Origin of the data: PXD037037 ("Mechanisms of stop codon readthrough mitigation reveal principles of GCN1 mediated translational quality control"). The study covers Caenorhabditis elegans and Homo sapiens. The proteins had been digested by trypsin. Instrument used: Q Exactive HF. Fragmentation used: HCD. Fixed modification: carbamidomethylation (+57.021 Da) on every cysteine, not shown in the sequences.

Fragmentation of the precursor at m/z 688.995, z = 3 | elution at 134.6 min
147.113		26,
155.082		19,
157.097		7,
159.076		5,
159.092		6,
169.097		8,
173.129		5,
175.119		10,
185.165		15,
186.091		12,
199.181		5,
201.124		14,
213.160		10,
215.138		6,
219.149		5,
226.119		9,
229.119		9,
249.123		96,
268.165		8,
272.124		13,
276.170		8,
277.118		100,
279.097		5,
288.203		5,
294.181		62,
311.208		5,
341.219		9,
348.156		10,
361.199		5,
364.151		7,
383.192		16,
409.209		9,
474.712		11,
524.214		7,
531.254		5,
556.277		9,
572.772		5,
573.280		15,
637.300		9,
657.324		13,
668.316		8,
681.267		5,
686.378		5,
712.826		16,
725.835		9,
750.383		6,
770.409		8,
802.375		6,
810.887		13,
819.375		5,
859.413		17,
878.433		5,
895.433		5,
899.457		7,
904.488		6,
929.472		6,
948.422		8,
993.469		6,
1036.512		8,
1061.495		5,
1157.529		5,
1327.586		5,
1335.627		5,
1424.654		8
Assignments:
ion	m/z
y1	147.113
int. PG	155.082
int. AP	169.097
int. LD-CO	201.124
int. IT	215.138
int. APG	226.119
int. LD	229.119
a2	249.123
int. PGL	268.165
y2-H2O	276.170
b2	277.118
y2	294.181
b3	348.156
int. TFD	364.151
int. PGLD	383.192
y3	409.209
y4	556.277
y15+++	573.280
y5	657.324
y11++	668.316
y12++	725.835
y6	770.409
y14-NH3++	802.375
y14++	810.887
y15++	859.413
y7	899.457
y8	1036.512
y11	1335.627
Suggested sequence: FEAPGLDGNQHEITFDFK [99%]
Elemental formula: C94H133N23O30 | Calculated monoisotopic mass: 2063.9589 Da | Intensity explained: 67% | Bonds covered: 13 of 17 | Protein match: Fatty acid-binding protein homolog 4 (lbp-4, Q23092) | Protein positions: 76-93 | Organism: Caenorhabditis elegans | Order not shown by the fragments: F1-E2, G5-L6, G8-Q10